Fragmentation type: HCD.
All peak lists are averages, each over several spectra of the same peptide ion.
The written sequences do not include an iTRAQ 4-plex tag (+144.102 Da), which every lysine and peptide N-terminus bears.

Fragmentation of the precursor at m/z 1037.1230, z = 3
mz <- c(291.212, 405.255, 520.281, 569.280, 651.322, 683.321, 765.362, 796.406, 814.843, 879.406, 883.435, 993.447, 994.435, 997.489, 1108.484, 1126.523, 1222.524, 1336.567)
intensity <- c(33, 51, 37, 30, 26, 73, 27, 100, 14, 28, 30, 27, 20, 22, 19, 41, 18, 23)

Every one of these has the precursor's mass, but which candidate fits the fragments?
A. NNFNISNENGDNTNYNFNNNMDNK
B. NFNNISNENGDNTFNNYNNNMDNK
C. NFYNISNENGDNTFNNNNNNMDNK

Answer: C

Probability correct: 99%
Labelled peaks:
291.212  y1
405.255  y2
520.281  y3
651.322  y4
765.362  y5
879.406  y6
993.447  y7
569.280  b3
683.321  b4
796.406  b5
883.435  b6
1126.523  b8
994.435  y7 isotope